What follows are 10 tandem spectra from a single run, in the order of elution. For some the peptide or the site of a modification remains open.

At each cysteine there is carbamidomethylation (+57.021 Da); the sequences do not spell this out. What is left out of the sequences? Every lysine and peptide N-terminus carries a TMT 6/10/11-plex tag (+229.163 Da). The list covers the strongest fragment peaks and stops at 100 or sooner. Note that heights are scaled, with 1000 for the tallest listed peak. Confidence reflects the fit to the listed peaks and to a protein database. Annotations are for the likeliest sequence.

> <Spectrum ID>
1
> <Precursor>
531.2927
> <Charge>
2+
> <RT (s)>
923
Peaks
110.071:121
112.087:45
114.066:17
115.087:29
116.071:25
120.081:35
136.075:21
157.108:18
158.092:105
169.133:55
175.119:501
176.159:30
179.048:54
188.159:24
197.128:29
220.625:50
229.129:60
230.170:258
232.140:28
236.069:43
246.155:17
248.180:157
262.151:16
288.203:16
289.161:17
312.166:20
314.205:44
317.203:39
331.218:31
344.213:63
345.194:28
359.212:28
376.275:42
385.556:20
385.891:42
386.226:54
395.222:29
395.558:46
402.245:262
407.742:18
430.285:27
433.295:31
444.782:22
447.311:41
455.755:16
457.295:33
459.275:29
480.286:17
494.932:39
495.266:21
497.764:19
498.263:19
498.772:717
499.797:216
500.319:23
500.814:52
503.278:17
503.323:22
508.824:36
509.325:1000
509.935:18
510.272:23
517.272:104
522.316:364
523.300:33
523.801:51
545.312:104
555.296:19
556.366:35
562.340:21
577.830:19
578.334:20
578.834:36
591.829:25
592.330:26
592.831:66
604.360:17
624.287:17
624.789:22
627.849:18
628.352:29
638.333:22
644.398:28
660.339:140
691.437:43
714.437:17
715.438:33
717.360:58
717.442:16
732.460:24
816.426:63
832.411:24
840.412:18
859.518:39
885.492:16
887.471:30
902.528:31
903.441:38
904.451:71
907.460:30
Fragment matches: [(175.119, "y(1)"), (289.161, "y(2)"), (402.245, "y(3)"), (517.272, "y(4)"), (345.194, "b(1)"), (545.312, "b(3)"), (660.339, "b(4)"), (887.471, "b(6)"), (157.108, "y(1)-H2O"), (158.092, "y(1)-NH3"), (317.203, "a(1)"), (112.087, "imm(R-NH3)"), (230.170, "cleaved tag")]
ID: DVTDLNR, 60% or none of these, 40%

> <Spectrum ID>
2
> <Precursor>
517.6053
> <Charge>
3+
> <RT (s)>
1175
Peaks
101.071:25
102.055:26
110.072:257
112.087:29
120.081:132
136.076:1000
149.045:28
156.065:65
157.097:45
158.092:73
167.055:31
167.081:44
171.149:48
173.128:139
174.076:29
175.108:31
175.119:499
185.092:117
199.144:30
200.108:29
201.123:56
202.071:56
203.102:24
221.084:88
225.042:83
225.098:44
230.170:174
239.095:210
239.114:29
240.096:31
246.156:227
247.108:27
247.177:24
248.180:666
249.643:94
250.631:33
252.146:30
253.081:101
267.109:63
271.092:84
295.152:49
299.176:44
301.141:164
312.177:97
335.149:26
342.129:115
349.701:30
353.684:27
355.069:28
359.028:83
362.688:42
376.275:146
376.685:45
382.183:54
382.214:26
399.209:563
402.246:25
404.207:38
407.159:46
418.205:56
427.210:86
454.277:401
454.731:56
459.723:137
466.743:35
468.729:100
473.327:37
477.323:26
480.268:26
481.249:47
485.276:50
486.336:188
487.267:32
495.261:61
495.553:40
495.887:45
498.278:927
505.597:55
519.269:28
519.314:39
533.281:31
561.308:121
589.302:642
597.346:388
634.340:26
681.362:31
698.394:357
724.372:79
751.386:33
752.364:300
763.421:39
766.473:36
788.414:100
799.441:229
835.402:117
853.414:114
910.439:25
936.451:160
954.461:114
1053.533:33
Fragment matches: no assignments
ID: unassigned

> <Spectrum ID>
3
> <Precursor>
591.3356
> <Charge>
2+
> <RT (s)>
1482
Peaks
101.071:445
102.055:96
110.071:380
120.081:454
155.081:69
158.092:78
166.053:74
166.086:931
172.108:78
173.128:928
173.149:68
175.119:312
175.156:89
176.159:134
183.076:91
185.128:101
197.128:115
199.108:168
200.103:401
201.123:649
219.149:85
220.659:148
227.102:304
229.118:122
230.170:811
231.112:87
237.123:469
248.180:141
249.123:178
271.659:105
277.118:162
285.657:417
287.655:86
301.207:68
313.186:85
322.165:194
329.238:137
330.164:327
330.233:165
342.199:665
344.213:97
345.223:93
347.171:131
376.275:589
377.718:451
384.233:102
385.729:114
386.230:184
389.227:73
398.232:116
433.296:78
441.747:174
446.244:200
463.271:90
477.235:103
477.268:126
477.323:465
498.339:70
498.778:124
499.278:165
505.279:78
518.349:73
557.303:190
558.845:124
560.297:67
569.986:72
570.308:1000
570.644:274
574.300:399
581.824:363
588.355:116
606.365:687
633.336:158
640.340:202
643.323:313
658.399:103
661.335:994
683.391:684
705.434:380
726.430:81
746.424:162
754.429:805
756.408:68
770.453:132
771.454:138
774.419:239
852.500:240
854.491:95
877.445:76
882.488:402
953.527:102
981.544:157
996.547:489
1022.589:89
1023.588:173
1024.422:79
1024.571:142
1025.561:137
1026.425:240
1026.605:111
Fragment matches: no assignments
ID: unassigned

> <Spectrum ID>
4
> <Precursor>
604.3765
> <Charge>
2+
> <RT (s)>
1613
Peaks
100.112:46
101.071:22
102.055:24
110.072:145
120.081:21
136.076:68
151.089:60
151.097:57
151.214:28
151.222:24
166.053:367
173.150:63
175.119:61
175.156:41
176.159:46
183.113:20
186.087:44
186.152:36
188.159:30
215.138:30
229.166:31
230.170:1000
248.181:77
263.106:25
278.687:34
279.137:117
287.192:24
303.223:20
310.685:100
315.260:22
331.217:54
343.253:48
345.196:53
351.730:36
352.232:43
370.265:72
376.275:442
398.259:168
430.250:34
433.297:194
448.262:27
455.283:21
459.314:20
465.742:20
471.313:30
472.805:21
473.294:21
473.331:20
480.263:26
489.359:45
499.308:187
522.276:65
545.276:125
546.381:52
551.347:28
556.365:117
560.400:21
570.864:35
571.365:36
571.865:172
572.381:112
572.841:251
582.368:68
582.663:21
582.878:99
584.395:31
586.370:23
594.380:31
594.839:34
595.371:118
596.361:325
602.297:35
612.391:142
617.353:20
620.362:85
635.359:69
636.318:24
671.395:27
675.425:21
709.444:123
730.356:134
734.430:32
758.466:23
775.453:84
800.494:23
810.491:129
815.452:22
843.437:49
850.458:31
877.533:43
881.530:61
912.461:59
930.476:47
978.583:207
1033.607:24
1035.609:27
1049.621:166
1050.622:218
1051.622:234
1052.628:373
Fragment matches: [(376.275, "y(1)"), (433.297, "y(2)"), (596.361, "y(3)"), (709.444, "y(4)"), (810.491, "y(5)"), (881.530, "y(6)"), (398.259, "b(2)"), (499.308, "b(3)"), (612.391, "b(4)"), (775.453, "b(5)"), (594.380, "b(4)-H2O"), (370.265, "a(2)"), (471.313, "a(3)"), (584.395, "a(4)"), (595.371, "parent-H2O 2+"), (136.076, "imm(Y)"), (230.170, "cleaved tag")]
ID: PATIYGK, 90%

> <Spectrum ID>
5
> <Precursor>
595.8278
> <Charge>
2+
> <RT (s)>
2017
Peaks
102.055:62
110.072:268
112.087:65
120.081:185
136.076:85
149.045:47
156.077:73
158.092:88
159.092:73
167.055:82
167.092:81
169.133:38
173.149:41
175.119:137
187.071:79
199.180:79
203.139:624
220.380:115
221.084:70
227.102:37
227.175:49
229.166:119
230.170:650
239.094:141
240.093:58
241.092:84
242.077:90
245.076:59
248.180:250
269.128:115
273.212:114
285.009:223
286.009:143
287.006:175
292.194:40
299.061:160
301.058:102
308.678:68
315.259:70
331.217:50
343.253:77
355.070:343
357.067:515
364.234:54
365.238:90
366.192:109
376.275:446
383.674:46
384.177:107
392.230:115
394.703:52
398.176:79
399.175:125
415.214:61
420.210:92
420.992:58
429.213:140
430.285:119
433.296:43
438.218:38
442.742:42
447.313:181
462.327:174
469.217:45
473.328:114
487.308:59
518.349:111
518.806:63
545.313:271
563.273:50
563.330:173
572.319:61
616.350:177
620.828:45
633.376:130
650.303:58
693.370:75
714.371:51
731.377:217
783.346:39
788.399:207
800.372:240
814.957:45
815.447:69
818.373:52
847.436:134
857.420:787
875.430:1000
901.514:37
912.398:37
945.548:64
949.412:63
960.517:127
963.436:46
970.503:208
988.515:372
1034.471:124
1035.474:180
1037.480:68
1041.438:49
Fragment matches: [(203.139, "y(2)"), (331.217, "b(1)"), (430.285, "b(2)"), (545.313, "b(3)"), (616.350, "b(4)"), (731.377, "b(5)"), (788.399, "b(6)"), (875.430, "b(7)"), (988.515, "b(8)"), (857.420, "b(7)-H2O"), (970.503, "b(8)-H2O"), (847.436, "a(7)"), (960.517, "a(8)"), (230.170, "cleaved tag")]
ID: TVDADGSIIA, 98%
Likely co-fragmented peptide: ADM[+15.9949]SFDELDAAK [z=3] - y(1) 376.275, y(2) 447.313, y(3) 518.349, b(3) 563.273, y(4) 633.376, b(4) 650.303, b(6) 912.398, b(7) 1041.438

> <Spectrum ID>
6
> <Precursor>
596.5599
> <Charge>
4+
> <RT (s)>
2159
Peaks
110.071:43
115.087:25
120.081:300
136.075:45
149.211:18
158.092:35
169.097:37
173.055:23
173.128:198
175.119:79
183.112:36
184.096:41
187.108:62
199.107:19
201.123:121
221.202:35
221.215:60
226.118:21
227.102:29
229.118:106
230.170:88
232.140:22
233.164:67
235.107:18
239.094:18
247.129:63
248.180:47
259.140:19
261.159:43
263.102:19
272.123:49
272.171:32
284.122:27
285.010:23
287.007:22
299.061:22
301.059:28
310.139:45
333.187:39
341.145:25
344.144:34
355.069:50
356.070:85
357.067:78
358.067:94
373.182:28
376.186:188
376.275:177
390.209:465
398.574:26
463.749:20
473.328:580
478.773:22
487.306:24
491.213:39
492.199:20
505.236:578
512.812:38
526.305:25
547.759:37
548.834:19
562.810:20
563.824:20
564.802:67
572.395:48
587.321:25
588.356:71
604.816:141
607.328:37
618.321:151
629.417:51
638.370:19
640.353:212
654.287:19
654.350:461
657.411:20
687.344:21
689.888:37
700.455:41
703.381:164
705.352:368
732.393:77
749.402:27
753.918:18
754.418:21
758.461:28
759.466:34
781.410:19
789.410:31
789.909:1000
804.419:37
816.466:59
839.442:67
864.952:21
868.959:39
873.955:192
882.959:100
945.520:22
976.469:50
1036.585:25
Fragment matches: no assignments
ID: not identified

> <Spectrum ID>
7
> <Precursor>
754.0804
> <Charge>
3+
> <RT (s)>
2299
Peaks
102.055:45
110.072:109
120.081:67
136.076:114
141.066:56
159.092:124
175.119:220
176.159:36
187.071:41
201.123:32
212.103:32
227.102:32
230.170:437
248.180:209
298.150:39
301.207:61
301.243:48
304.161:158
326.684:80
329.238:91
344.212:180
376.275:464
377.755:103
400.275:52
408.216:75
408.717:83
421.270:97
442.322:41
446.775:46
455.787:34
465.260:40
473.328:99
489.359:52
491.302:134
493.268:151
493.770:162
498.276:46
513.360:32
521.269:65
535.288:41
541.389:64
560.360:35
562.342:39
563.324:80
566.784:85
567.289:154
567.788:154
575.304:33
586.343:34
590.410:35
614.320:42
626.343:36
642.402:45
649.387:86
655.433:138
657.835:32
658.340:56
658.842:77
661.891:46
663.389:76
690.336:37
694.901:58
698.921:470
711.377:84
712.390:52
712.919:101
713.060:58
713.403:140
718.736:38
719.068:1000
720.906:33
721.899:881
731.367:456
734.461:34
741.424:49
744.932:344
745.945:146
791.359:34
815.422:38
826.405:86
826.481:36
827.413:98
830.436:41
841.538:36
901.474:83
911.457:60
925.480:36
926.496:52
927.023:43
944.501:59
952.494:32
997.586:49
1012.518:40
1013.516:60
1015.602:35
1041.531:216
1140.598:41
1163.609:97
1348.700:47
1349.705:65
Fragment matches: no assignments
ID: no confident match

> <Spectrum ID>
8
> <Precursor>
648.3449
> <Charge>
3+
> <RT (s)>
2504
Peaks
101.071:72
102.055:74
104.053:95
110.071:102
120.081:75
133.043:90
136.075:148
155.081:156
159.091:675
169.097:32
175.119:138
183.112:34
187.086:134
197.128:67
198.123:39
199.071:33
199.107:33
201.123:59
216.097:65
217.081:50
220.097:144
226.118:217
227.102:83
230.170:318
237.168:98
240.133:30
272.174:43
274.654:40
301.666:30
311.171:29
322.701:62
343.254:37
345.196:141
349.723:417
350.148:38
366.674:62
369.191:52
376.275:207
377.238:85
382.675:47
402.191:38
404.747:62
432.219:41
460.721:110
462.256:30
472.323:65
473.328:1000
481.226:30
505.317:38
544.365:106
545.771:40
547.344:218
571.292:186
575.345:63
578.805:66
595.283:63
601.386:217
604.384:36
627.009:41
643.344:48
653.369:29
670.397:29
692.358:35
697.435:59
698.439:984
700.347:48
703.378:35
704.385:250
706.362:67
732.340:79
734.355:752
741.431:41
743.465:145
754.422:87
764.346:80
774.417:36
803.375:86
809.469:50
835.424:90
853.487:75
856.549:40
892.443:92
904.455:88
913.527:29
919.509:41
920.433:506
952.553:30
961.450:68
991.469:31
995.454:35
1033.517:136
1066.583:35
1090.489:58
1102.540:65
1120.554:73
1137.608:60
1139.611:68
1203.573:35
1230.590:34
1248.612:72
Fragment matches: [(175.119, "y(1)"), (653.369, "y(5)"), (754.422, "y(6)"), (853.487, "y(7)"), (952.553, "y(8)"), (1066.583, "y(9)"), (764.346, "b(5)"), (991.469, "b(7)"), (700.347, "b(5)-CH4SO"), (627.009, "parent-CH4SO 3+"), (101.071, "imm(Q)"), (104.053, "imm(M)"), (110.071, "imm(H)"), (230.170, "cleaved tag")]
ID: SQGM[+15.9949]DLNVVTDILHR, 50% or none of these, 50%

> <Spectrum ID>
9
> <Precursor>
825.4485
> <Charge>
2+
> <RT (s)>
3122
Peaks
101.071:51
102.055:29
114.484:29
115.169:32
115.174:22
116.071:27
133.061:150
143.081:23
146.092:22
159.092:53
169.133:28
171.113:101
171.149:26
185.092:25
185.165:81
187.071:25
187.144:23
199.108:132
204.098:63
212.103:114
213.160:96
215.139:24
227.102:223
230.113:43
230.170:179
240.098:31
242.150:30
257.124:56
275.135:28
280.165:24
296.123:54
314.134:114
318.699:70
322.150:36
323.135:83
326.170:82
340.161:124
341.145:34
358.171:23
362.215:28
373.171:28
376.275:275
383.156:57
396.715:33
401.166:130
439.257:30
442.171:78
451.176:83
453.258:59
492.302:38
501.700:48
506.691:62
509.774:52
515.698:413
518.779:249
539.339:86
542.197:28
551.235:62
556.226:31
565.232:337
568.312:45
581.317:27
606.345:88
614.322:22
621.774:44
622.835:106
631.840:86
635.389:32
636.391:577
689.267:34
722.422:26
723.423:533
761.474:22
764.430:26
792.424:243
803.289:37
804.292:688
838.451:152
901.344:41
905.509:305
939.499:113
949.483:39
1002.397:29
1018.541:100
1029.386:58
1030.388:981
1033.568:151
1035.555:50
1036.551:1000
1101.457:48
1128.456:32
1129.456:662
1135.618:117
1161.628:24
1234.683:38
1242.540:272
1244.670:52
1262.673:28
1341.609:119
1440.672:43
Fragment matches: no assignments
ID: no reliable match

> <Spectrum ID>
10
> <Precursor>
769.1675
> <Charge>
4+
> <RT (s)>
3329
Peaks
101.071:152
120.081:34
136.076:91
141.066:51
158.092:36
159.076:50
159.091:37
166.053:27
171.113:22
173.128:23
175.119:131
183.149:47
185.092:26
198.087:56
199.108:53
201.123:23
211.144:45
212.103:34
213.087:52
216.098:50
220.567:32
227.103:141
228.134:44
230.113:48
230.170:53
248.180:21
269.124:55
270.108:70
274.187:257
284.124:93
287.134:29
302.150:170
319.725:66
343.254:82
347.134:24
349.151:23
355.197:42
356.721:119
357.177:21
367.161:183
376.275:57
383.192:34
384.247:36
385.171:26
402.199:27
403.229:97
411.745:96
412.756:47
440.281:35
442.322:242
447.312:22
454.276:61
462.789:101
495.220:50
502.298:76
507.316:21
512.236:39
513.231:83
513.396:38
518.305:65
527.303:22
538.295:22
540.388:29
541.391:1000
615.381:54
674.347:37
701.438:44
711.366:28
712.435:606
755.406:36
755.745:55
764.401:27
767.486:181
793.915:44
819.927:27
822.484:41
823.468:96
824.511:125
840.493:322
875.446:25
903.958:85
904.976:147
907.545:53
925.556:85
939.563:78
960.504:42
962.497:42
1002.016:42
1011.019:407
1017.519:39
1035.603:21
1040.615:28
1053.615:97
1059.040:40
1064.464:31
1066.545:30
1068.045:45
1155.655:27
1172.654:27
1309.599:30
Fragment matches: no assignments
ID: no reliable match

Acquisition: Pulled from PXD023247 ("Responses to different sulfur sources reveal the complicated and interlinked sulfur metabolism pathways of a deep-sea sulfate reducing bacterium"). Sample: Oceanidesulfovibrio marinus. The sample: run type: fraction series; strain: CS1; material: cells. Digested with trypsin. Run on Q Exactive Plus, fragmented with HCD.